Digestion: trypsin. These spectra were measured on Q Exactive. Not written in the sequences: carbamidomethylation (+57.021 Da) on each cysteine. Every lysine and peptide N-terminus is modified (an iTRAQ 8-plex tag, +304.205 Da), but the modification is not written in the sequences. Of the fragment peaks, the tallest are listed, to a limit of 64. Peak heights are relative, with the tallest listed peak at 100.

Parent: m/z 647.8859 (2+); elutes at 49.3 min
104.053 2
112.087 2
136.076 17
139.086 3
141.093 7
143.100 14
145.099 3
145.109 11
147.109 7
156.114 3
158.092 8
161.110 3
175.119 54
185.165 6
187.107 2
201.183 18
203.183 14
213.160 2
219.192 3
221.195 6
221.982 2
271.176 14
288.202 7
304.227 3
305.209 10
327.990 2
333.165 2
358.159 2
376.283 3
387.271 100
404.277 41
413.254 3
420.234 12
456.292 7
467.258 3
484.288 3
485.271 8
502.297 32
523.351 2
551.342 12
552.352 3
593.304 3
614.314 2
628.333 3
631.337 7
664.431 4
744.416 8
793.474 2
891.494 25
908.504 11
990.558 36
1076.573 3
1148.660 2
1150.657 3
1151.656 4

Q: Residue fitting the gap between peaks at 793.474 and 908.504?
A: The step is 115.030; asparagine (N) with deamidation has residue mass 115.027 and matches it.

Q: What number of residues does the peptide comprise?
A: 8 amino acid residues.

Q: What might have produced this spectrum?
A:
* VFLEN(deam)VIR	firm, 99%

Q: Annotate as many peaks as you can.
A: 175.119 = y1; 288.202 = y2; 387.271 = y3; 502.297 = y4; 631.337 = y5; 744.416 = y6; 891.494 = y7; 404.277 = b1; 551.342 = b2; 664.431 = b3; 793.474 = b4; 908.504 = b5; 158.092 = y1-17; 271.176 = y2-17; 484.288 = y4-18; 485.271 = y4-17; 614.314 = y5-17; 376.283 = a1; 523.351 = a2; 185.165 = VI-28 internal; 213.160 = VI internal; 358.159 = LEN(deam) internal; 112.087 = imm R-17

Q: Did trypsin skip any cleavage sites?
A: No site was missed.

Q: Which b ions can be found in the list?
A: b1, b2, b3, b4 and b5.

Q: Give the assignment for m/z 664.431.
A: What appears at m/z 664.431 is b3, namely the first 3 residues (VFL), charge 1+.

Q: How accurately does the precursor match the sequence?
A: Expected m/z 647.8872; deviation -2.1 ppm.